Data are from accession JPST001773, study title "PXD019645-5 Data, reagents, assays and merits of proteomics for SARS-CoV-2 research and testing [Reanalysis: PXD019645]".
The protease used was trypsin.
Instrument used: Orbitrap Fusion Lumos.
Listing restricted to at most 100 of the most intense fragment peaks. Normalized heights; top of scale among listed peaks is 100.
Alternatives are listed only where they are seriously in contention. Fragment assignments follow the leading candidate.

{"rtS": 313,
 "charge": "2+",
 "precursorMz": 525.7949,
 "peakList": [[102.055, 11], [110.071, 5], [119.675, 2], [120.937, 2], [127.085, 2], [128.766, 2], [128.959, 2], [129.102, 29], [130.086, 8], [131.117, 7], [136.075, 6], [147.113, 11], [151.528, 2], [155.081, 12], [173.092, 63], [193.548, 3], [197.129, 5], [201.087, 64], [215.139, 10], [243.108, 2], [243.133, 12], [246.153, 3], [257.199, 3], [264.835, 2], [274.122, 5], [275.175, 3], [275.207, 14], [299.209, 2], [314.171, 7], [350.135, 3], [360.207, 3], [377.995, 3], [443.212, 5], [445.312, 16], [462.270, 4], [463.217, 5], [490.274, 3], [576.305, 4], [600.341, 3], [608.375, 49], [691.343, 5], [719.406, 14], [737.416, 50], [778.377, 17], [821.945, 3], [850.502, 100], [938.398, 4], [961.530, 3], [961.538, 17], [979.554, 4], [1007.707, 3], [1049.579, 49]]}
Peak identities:
- y1 +K, 147.11
- y2 +K, 275.21
- y4 +GL, 445.31
- y5 +Y, 608.38
- y6 +E, 737.42
- y7 +L, 850.50
- y8 +E, 979.55
- y8++, 490.27
- b2 +AE, 201.09
- b3 +L, 314.17
- b4 +E, 443.21
- y1-H2O, 129.10
- y1-NH3, 130.09
- y2-H2O, 257.20
- y6-H2O, 719.41
- y6-H2O++, 360.21
- y8-H2O, 961.54
- a2, 173.09
- int. EL-CO, 215.14
- int. EL, 243.13
- int. GLK, 299.21
- int. EYG, 350.14
- int. YGLK, 462.27
- int. LEYG, 463.22
- Imm-E, 102.06
- Imm-Y, 136.08
Candidates, best first:
- AELEYGLKK: high
Mods: none | Chemical formula: C48H79N11O15 | Theoretical neutral mass: 1049.5757 Da | Precursor error: -0.4 ppm | Bonds covered: 7 of 8